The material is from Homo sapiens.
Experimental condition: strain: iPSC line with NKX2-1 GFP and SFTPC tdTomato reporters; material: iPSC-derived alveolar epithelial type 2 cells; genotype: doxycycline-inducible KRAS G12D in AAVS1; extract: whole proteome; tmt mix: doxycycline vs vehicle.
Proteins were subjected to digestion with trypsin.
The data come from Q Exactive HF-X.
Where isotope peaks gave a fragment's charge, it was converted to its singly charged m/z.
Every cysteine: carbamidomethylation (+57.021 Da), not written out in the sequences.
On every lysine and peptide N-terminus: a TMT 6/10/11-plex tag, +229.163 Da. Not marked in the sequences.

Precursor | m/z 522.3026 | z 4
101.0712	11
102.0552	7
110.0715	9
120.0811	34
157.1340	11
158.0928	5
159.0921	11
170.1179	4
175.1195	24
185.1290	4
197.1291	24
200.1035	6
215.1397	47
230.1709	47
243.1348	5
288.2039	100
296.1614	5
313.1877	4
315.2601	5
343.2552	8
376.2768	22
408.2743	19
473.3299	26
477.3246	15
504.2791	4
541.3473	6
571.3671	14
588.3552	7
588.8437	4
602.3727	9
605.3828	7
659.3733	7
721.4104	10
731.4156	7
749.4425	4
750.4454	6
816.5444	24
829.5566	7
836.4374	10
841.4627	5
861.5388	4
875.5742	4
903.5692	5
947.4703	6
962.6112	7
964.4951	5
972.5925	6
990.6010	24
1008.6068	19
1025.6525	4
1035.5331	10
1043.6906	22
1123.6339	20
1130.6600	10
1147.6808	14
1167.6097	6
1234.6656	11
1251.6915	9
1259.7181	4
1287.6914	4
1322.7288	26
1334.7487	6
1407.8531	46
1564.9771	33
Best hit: KAGSTSWTGFQTK 0.99
Calculated monoisotopic mass: 2085.1827 Da; Matched intensity: 24%; Backbone bonds with an ion: 7 of 12; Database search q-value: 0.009; Organism: Homo sapiens; Neutral mass: 2085.181 Da; Stretches of unproven order: K1-T5, T8-G9
Labelled peaks:
101.0712	11 "Imm-Q"
102.0552	7 "?"
110.0715	9 "?"
120.0811	34 "Imm-F"
157.1340	11 "?"
158.0928	5 "?"
159.0921	11 "Imm-W"
170.1179	4 "?"
175.1195	24 "?"
185.1290	4 "?"
197.1291	24 "?"
200.1035	6 "?"
215.1397	47 "?"
230.1709	47 "whole tag"
243.1348	5 "?"
288.2039	100 "?"
296.1614	5 "?"
313.1877	4 "?"
315.2601	5 "?"
343.2552	8 "?"
376.2768	22 "y1"
408.2743	19 "?"
473.3299	26 "?"
477.3246	15 "y2"
504.2791	4 "?"
541.3473	6 "?"
571.3671	14 "?"
588.3552	7 "y3-NH3"
588.8437	4 "b7++"
602.3727	9 "?"
605.3828	7 "y3"
659.3733	7 "?"
721.4104	10 "?"
731.4156	7 "?"
749.4425	4 "?"
750.4454	6 "?"
816.5444	24 "?"
829.5566	7 "?"
836.4374	10 "?"
841.4627	5 "?"
861.5388	4 "?"
875.5742	4 "a5"
903.5692	5 "b5"
947.4703	6 "?"
962.6112	7 "a6"
964.4951	5 "?"
972.5925	6 "b6-H2O"
990.6010	24 "b6"
1008.6068	19 "?"
1025.6525	4 "?"
1035.5331	10 "?"
1043.6906	22 "?"
1123.6339	20 "?"
1130.6600	10 "?"
1147.6808	14 "?"
1167.6097	6 "?"
1234.6656	11 "?"
1251.6915	9 "?"
1259.7181	4 "b8-H2O"
1287.6914	4 "?"
1322.7288	26 "?"
1334.7487	6 "b9"
1407.8531	46 "?"
1564.9771	33 "?"